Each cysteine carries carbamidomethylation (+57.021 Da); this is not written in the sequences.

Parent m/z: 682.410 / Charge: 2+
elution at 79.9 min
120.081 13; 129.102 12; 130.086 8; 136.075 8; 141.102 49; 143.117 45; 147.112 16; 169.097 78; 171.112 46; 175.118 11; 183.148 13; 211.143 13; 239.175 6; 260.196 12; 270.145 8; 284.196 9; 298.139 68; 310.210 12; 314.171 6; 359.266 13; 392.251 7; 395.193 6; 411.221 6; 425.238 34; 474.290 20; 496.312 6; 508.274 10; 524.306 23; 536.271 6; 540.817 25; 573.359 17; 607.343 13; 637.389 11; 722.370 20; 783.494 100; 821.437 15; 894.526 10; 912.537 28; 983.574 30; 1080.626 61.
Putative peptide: GLLPAEPIVDVLK (very high, 99%)
Mods: none | Explained intensity: 90% | Protein: Transforming acidic coiled-coil-containing protein 3 (Tacc3, Q9JJ11) | Position in protein: 416-428 | Organism: Mus musculus | Measured neutral mass: 1362.805 Da | Residues whose order the peaks leave open: G1-L2, P7-I8
What each peak is: 147.11 y(1) | 260.20 y(2) | 359.27 y(3) | 474.29 y(4) | 573.36 y(5) | 783.49 y(7) | 392.25 y(7)²⁺ | 912.54 y(8) | 983.57 y(9) | 1080.63 y(10) | 540.82 y(10)²⁺ | 171.11 b(2) | 284.20 b(3) | 129.10 y(1)-H2O | 130.09 y(1)-NH3 | 894.53 y(8)-H2O | 143.12 a(2) | 141.10 int(PA-CO) | 169.10 int(PA) | 183.15 int(LP-CO) | 211.14 int(LP) | 298.14 int(PAE) | 310.21 int(PIV) | 314.17 int(VDV) | 395.19 int(PAEP) | 411.22 int(LPAE) | 425.24 int(PIVD) | 508.27 int(PAEPI) | 524.31 int(PIVDV) | 607.34 int(PAEPIV) | 637.39 int(PIVDVL)

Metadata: Sampled organism(s): Mus musculus. Conditions of this sample: material: male germ cells; fraction: fraction 3. Proteins were proteolysed with trypsin. MS2 spectra: HCD, acquired on Q Exactive HF.